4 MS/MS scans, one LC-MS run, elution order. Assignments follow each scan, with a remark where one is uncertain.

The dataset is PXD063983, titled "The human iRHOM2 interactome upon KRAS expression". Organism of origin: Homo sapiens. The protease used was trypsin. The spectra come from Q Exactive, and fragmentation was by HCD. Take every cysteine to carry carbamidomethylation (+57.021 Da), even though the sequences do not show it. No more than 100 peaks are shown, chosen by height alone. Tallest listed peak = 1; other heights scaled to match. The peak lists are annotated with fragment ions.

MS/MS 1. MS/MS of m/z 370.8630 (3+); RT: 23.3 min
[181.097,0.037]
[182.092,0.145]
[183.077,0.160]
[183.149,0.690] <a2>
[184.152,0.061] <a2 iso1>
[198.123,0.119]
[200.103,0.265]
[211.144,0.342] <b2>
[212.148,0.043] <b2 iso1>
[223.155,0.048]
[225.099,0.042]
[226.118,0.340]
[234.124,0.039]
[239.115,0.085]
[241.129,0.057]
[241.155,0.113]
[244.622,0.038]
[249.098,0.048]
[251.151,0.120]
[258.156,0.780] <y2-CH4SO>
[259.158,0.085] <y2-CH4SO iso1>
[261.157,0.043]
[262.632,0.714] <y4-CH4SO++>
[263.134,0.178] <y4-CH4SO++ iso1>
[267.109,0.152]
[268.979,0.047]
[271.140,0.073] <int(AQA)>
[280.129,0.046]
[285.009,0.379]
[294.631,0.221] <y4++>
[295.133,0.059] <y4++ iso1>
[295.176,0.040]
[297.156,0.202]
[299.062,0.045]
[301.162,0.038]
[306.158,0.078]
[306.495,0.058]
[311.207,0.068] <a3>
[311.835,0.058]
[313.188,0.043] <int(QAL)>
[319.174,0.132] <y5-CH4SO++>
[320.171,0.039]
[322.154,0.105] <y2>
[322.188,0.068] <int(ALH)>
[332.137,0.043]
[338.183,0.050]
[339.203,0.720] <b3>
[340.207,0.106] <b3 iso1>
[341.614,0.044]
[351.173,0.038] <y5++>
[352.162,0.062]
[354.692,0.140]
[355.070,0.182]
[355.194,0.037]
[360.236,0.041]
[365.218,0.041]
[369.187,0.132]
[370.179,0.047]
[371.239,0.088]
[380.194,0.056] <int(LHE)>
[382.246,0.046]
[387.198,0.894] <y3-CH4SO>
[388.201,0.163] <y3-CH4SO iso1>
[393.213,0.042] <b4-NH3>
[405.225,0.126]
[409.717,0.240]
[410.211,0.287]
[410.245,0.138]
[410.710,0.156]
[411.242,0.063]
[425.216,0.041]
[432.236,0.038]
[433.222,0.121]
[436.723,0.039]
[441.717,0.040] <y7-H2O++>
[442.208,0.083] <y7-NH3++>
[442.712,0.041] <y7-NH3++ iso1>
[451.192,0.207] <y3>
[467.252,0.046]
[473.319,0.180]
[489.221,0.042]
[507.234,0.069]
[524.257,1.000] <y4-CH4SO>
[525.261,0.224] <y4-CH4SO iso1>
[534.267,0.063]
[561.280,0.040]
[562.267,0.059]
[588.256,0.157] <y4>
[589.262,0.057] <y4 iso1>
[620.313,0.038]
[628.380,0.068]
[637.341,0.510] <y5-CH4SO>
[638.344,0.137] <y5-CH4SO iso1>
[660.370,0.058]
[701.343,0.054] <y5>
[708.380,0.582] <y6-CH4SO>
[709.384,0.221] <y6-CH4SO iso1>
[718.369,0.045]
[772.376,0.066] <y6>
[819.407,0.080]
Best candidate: [Delta:H(2)C(2)]-LAQALHEM[Oxidation]R
Match confidence: medium
Not ruled out: none in contention
Measured neutral mass: 1109.567 Da

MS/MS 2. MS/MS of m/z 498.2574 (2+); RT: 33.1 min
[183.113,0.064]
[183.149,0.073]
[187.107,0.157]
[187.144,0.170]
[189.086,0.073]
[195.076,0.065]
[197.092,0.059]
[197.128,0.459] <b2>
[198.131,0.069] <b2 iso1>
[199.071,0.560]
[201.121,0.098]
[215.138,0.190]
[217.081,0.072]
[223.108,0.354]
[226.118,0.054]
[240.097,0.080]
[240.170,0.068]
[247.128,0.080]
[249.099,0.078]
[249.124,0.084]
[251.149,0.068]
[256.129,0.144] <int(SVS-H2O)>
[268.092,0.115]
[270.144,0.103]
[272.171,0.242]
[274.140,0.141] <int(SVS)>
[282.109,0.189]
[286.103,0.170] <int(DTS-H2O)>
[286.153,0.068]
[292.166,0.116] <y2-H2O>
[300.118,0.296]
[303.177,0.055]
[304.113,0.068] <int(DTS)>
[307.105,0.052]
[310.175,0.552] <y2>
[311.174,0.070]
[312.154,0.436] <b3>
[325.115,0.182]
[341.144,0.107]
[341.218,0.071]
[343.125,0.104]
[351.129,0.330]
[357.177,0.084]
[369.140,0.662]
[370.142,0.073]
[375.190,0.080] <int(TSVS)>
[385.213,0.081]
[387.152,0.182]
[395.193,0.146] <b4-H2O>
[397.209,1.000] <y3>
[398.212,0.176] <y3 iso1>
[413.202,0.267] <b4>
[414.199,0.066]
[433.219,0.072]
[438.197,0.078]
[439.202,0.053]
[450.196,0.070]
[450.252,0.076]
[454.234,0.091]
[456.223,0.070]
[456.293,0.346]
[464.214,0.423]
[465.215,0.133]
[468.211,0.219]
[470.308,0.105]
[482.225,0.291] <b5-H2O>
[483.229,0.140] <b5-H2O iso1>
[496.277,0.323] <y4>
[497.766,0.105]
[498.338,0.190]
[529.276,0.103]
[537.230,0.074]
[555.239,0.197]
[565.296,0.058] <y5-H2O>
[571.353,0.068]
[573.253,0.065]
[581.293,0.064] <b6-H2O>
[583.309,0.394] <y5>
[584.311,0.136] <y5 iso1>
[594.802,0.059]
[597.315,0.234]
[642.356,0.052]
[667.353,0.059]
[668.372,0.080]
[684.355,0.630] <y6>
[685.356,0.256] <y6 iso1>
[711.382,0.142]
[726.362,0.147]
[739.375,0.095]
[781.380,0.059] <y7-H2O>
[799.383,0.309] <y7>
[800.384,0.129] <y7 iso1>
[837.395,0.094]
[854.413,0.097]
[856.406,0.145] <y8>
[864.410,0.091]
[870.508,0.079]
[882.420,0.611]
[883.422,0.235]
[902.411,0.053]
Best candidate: [Delta:H(2)C(2)]-IGDTSVSYK
Match confidence: medium
Not ruled out: none in contention
Measured neutral mass: 994.500 Da

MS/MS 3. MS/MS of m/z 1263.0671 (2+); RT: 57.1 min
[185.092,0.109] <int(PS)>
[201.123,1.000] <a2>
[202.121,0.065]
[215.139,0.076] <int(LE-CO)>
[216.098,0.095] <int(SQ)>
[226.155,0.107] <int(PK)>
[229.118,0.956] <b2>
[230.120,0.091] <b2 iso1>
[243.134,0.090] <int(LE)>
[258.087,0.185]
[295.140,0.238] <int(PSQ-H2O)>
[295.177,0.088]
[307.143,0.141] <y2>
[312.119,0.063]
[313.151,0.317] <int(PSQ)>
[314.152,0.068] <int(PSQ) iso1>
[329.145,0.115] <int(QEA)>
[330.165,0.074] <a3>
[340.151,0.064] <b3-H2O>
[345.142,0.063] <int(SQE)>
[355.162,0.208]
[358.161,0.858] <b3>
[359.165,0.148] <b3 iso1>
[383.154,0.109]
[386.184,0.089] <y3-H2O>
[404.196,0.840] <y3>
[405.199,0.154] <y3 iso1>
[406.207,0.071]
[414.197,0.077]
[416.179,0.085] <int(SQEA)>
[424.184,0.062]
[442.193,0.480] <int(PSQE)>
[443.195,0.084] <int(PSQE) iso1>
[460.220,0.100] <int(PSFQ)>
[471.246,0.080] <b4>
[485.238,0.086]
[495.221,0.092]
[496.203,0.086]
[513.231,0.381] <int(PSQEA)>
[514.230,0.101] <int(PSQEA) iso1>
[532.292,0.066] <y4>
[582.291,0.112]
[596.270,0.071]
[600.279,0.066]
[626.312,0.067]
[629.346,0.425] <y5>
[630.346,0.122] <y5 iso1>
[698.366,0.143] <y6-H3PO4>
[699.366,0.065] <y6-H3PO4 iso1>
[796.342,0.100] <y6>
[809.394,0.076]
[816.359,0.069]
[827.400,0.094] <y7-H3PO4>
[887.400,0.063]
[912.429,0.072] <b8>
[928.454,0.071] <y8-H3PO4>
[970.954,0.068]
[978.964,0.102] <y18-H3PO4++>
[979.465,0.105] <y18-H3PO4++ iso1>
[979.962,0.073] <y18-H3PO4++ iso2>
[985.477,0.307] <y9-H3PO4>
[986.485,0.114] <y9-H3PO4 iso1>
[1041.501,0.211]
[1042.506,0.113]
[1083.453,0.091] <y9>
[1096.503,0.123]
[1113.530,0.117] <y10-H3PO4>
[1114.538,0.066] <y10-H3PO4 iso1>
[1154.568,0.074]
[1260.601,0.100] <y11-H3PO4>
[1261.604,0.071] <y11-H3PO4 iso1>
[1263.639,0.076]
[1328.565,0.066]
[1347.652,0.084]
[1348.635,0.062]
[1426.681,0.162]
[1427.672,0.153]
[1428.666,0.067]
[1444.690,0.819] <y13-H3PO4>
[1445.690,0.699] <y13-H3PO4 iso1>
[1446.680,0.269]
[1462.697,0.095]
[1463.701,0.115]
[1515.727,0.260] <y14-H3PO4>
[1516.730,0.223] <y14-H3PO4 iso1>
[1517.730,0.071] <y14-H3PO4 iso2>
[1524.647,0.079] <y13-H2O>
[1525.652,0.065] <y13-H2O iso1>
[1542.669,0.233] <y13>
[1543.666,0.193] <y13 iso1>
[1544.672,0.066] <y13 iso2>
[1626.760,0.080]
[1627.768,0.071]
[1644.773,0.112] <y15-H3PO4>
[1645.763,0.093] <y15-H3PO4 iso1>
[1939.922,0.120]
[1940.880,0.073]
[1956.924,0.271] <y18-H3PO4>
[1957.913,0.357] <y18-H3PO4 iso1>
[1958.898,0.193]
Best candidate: DLELPSQEAPSFQGTES[Phospho]PKPCK
Match confidence: high
Not ruled out: none in contention
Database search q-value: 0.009; Measured neutral mass: 2524.120 Da

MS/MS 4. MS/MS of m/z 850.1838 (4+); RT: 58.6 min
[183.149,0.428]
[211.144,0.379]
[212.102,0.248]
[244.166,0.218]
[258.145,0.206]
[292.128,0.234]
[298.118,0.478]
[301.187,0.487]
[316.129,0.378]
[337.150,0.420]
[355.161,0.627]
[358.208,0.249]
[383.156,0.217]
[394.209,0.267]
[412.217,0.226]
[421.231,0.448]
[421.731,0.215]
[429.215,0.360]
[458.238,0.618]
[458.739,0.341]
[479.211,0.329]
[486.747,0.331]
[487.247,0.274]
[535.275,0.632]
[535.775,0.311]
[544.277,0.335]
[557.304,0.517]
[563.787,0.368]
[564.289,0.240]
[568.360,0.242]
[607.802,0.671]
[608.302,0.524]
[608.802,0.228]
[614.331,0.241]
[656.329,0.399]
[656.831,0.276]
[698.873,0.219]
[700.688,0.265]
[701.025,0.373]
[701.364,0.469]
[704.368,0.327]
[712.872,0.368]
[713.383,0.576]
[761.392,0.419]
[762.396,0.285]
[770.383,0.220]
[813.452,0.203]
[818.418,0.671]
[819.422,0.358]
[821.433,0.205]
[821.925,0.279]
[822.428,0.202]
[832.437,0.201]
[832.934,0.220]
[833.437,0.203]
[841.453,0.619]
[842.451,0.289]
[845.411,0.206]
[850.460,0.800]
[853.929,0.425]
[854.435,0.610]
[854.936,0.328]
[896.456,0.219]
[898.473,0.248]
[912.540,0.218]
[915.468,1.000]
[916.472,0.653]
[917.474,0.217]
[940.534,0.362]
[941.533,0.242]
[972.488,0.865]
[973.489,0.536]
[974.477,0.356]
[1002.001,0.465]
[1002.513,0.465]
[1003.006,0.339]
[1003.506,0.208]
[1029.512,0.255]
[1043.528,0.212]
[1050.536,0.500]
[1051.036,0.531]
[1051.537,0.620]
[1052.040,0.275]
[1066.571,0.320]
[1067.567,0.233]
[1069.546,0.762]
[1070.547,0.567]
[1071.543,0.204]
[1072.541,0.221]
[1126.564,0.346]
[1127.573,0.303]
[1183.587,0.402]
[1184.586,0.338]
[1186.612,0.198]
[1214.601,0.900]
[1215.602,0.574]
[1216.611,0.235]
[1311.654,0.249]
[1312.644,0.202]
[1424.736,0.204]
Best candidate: unassigned
Measured neutral mass: 3396.706 Da